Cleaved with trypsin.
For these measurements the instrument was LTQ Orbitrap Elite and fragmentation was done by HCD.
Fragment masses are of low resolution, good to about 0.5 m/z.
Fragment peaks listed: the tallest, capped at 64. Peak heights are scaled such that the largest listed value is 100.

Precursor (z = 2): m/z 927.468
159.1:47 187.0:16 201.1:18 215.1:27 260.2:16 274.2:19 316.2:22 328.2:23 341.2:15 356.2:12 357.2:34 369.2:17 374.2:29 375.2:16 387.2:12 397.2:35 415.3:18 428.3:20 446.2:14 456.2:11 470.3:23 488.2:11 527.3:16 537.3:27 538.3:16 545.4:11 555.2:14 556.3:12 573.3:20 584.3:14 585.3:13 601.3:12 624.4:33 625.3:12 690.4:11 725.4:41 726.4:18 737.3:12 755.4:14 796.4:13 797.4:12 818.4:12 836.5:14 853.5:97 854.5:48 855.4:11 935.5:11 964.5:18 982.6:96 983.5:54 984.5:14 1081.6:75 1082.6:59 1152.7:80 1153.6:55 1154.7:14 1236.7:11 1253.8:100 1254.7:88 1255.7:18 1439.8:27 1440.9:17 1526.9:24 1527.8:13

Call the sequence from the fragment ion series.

The precursor at m/z 927.468 with charge 2+ has a neutral mass of 1852.921 Da.

From the C-terminus, the y series, with water plus one proton (19.018) as its origin:
y2 260.2: +241.2 = a gap (could be K/Q + L/I, in either order)
y3 374.2: +114.0 = N
y4 537.3: +163.1 = Y
y5 624.4: +87.1 = S
y6 725.4: +101.0 = T
y7 796.4: +71.0 = A
y8 853.5: +57.1 = G
y9 982.6: +129.1 = E
y10 1081.6: +99.0 = V
y11 1152.7: +71.1 = A
y12 1253.8: +101.1 = T
y13 1439.8: +186.0 = W
y14 1526.9: +87.1 = S
Subtracting the last y ion from MH+: 327.0 = a gap that this step does not resolve

Stepping through the b ions from the N-terminus, beginning from a proton (1.007):
b2 215.1: +214.1 = a gap (could be D + V, or L/I + T, in either order)
b3 328.2: +113.1 = L/I
b4 415.3: +87.1 = S
b5 601.3: +186.0 = W

Combined: [gap 214.1]LSWTAVEGATSYN[gap 241.2]. These steps give only the mass of each gap. Any L could be I.

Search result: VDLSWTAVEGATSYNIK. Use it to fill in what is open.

The gap of 214.1 is VD, calculated 214.095.
The gap of 241.2 is IK, calculated 241.179.
The peptide's calculated mass is 1852.921 Da.

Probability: 99%
Fragment matches:
| m/z | ion |
|---|---|
| 159.1 | imm(W) |
| 187.0 | a2 |
| 215.1 | b2 |
| 260.2 | y2 |
| 328.2 | b3 |
| 356.2 | y3-H2O |
| 357.2 | y3-NH3 |
| 374.2 | y3 |
| 387.2 | a4 |
| 397.2 | b4-H2O |
| 415.3 | b4 |
| 537.3 | y4 |
| 573.3 | a5 |
| 601.3 | b5 |
| 624.4 | y5 |
| 625.3 | y5 M+1 |
| 725.4 | y6 |
| 726.4 | y6 M+1 |
| 755.4 | b7-H2O |
| 796.4 | y7 |
| 836.5 | y8-NH3 |
| 853.5 | y8 |
| 854.5 | y8 M+1 |
| 964.5 | y9-H2O |
| 982.6 | y9 |
| 983.5 | y9 M+1 |
| 1081.6 | y10 |
| 1082.6 | y10 M+1 |
| 1152.7 | y11 |
| 1153.6 | y11 M+1 |
| 1236.7 | y12-NH3 |
| 1253.8 | y12 |
| 1254.7 | y12 M+1 |
| 1439.8 | y13 |
| 1440.9 | y13 M+1 |
| 1526.9 | y14 |
| 1527.8 | y14 M+1 |